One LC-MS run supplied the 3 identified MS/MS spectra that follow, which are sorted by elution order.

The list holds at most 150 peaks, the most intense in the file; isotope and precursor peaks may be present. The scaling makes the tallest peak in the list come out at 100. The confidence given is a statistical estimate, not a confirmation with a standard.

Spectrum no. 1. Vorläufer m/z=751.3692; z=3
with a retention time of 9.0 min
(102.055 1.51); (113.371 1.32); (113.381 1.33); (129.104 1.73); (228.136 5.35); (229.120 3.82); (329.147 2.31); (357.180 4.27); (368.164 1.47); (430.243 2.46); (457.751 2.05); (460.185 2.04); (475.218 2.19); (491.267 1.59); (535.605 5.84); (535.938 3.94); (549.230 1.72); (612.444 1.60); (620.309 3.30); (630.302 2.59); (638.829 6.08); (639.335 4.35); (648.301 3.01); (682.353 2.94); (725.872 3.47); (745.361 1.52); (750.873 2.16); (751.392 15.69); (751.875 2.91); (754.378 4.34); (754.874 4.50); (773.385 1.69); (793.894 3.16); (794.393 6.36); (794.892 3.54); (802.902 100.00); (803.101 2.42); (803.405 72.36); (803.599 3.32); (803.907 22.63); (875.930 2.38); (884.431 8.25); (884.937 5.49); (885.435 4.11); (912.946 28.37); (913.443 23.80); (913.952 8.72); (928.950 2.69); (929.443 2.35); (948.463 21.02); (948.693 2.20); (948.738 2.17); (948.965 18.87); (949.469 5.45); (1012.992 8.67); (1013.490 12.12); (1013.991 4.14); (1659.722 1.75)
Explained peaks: 430.243 (y4), 457.751 (y9^2+), 638.829 (y13^2+), 682.353 (y14^2+), 725.872 (y15^2+), 754.378 (y16^2+), 802.902 (y17^2+), 884.431 (y18^2+), 912.946 (y19^2+), 948.463 (y20^2+), 1012.992 (y21^2+), 228.136 (b3), 357.180 (b4), 648.301 (b7), 745.361 (b8), 793.894 (y17-H2O^2+), 794.393 (y17-NH3^2+), 875.930 (y18-NH3^2+), 630.302 (b7-H2O), 620.309 (a7), 229.120 (internal-VE), 329.147 (internal-PGSS), 102.055 (immonium E), 639.335 (y13^2+ 13C), 754.874 (y16^2+ 13C), 794.892 (y17-NH3^2+ 13C), 803.405 (y17^2+ 13C), 803.907 (y17^2+ 13C2), 884.937 (y18^2+ 13C), 885.435 (y18^2+ 13C2), 913.443 (y19^2+ 13C), 913.952 (y19^2+ 13C2), 948.965 (y20^2+ 13C), 949.469 (y20^2+ 13C2), 1013.490 (y21^2+ 13C), 1013.991 (y21^2+ 13C2)
ID: GAVEAGYPGSSPAGHPGSSRPGTR (confidence 0.90)
PTMs: none | Precursor neutral mass: 2251.086 Da

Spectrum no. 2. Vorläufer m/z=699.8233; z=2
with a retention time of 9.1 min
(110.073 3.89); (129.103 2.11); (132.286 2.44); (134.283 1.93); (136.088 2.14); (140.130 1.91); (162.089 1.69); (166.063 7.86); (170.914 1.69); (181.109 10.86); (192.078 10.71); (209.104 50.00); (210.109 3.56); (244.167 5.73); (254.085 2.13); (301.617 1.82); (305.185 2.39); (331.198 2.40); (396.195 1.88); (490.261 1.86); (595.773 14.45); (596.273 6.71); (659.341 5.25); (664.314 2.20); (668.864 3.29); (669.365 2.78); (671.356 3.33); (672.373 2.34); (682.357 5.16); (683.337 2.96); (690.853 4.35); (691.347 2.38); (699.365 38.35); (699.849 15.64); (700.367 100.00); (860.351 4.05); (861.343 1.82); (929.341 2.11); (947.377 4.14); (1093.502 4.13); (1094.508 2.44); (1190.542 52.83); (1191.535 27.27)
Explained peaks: 244.167 (y2), 331.198 (y3), 659.341 (y6), 1190.542 (y11), 595.773 (y11^2+), 209.104 (b2), 129.103 (y1-H2O), 181.109 (a2), 110.073 (immonium H), 210.109 (b2 13C), 596.273 (y11^2+ 13C), 1191.535 (y11 13C)
ID: AHPGDFDQAESPK (confidence 0.90)
PTMs: none | Precursor neutral mass: 1397.632 Da

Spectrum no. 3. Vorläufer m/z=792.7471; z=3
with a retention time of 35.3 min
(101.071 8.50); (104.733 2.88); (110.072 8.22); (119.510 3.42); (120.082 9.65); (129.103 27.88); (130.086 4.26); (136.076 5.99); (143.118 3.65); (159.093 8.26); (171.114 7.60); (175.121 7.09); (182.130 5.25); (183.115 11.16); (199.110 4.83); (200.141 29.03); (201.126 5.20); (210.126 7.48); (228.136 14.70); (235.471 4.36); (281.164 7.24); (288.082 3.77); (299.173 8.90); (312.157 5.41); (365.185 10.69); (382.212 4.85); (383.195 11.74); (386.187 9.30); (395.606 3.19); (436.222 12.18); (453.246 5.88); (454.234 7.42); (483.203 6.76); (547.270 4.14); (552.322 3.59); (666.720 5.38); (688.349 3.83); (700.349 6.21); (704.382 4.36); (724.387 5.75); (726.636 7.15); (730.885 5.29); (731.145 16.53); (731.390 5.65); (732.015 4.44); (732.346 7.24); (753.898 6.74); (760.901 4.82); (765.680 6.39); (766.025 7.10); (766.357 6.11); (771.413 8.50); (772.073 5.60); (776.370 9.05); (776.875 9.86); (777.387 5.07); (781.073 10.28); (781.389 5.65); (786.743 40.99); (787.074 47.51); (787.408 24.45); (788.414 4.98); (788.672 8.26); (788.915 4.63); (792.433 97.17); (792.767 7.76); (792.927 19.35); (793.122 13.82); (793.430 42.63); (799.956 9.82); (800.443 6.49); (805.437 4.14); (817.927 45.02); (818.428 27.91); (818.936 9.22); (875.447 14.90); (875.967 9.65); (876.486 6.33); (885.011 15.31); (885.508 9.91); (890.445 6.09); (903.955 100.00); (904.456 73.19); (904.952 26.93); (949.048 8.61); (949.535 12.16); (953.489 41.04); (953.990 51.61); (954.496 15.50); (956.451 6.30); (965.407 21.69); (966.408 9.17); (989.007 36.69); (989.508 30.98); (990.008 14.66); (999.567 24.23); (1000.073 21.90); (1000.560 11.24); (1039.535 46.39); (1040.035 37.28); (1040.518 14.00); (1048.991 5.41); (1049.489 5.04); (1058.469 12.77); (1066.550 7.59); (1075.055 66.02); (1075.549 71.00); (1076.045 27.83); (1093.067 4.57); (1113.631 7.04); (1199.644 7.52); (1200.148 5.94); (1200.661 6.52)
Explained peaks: 175.121 (y1), 753.898 (y13^2+), 817.927 (y15^2+), 875.447 (y16^2+), 903.955 (y17^2+), 953.489 (y18^2+), 989.007 (y19^2+), 1039.535 (y20^2+), 1075.055 (y21^2+), 228.136 (b2), 299.173 (b3), 1066.550 (y21-NH3^2+), 210.126 (b2-H2O), 281.164 (b3-H2O), 382.212 (b4-H2O), 383.195 (b4-NH3), 453.246 (b5-H2O), 454.234 (b5-NH3), 552.322 (b6-H2O), 781.389 (b9-H2O), 101.071 (a1), 200.141 (a2), 786.743 (precursor-H2O^3+), 143.118 (internal-VA-CO), 171.114 (internal-VA), 136.076 (immonium Y), 787.074 (precursor-H2O^3+ 13C), 787.408 (precursor-H2O^3+ 13C2), 818.428 (y15^2+ 13C), 818.936 (y15^2+ 13C2), 904.456 (y17^2+ 13C), 904.952 (y17^2+ 13C2), 953.990 (y18^2+ 13C), 954.496 (y18^2+ 13C2), 989.508 (y19^2+ 13C), 990.008 (y19^2+ 13C2), 1040.035 (y20^2+ 13C), 1075.549 (y21^2+ 13C), 1076.045 (y21^2+ 13C2)
ID: QVATAVGDGAVAAVNAERYLMNR (confidence 0.90)
PTMs: none | Precursor neutral mass: 2375.219 Da

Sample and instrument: The sample was obtained from Acididesulfobacillus acetoxydans. Enzyme: trypsin. Spectra were recorded on Orbitrap Exploris 480 using HCD fragmentation.